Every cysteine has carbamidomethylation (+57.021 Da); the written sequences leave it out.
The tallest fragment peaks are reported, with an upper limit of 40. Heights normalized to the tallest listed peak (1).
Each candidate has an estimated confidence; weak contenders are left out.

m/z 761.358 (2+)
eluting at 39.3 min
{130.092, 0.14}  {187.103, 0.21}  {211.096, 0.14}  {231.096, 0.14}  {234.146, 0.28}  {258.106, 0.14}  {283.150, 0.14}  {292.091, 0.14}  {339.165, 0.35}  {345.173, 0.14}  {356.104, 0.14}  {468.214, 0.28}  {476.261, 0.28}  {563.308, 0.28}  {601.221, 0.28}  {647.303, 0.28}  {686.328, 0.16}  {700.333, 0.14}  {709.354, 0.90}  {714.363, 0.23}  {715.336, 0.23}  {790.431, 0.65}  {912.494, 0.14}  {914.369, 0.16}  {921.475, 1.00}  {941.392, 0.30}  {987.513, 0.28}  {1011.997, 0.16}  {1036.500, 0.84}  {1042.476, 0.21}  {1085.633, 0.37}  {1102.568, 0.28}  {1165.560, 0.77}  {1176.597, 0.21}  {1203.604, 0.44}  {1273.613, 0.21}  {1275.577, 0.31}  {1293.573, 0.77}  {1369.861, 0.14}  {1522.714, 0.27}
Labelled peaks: y2 (234.146), b3-H2O (339.165), y3-H2O (345.173), b4-H2O (468.214), y5 (563.308), y11 2+ (647.303), y7 (790.431), y8 (921.475), b8-H2O (941.392), y9 (1036.500), y10 (1165.560), y11-H2O (1275.577)
Sequences that fit:
* EVQEDMNLSLESK: high, 99%
Chemical formula: C62H104N16O26S
Backbone bonds with an ion: 7 of 12
Species: Mus musculus
Order not shown by the fragments: E1-V2, N7-L8, S9-E11, S12-K13

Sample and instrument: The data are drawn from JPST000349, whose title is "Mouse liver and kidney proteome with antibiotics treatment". The sample was prepared from Mus musculus. Protein cleavage by trypsin. Acquisition instrument: TripleTOF 5600.